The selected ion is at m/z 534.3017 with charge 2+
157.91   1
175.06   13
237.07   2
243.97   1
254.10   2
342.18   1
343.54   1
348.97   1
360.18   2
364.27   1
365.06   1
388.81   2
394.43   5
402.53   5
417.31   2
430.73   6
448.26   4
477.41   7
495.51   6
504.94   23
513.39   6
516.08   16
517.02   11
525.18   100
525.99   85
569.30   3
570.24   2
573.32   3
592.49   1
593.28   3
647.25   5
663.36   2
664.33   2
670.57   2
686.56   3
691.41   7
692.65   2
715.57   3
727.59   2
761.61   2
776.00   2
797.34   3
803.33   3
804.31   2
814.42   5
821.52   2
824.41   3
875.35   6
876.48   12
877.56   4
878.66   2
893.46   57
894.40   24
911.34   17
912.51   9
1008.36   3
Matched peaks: 175.06 is y1, 573.32 is y5, 814.42 is y7, 911.34 is y8, 254.10 is b2, 691.41 is b6, 893.46 is b8, 797.34 is y7-NH3, 477.41 is b4-H2O, 876.48 is b8-NH3, 663.36 is a6, 525.18 is prec-H2O(2+), 877.56 is b8-NH3 M+1, 894.40 is b8 M+1, 912.51 is y8 M+1
Likeliest peptide: RPQLPVSDR, 99%
Modified residues: none
Elemental formula: C45H78N16O14
Calculated mass: 1066.5883 Da
Share of listed intensity explained: 53%
Bond coverage: 5 of 8
From protein: Zinc finger homeobox protein 3 (ZFHX3, Q15911)
Protein positions: 1388-1396

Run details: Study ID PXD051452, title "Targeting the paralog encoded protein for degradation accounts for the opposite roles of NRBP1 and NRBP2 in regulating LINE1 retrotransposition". Species sampled: Homo sapiens. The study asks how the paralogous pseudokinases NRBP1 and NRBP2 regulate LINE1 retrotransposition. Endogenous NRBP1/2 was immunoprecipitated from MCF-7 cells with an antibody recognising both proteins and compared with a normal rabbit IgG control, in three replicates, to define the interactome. Recorded for this sample: strain: MCF-7; material: cells; extract: immunoprecipitate, in-gel trypsin digest. Digestion: trypsin. The fragment scans are low resolution (about ±0.5 m/z).